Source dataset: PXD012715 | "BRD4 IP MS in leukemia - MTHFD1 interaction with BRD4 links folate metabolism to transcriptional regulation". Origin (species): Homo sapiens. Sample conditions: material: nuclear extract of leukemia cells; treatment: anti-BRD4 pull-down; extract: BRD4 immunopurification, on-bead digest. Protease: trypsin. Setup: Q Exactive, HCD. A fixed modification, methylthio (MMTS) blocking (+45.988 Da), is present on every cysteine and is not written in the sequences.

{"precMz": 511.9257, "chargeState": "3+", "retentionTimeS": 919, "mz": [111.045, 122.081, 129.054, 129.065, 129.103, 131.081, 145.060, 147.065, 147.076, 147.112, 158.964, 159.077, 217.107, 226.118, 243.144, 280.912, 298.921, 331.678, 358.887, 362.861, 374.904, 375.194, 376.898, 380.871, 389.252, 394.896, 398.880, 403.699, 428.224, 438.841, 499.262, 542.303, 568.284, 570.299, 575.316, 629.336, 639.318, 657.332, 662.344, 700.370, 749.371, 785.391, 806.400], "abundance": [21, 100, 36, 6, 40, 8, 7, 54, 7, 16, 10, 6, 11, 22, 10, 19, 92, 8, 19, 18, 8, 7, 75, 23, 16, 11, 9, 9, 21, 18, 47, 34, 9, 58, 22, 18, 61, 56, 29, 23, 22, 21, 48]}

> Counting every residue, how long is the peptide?
16 residues.

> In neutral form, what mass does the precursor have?
Applying (m/z − 1.00728) × 3 yields 1532.755 Da.

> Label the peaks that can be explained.
ion	m/z
b(7)-H2O	639.318
b(6)	570.299
b(7)	657.332
y(8)	806.400
b(5)	499.262
y(1)-H2O	129.103
a(6)	542.303
y(6)	662.344
y(5)	575.316
y(7)	749.371
b(9)	785.391
b(4)	428.224
a(7)	629.336
y(3)	389.252
y(1)	147.112
y(8)²⁺	403.699
y(6)²⁺	331.678
y(7)²⁺	375.194

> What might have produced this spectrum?
DRGVAASAGSSGENKK
Conf.: near certain, 99%

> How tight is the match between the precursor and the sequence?
Calculated m/z 511.9254 implies an error of +0.6 ppm.

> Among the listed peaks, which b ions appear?
b4, b5, b6, b7 and b9.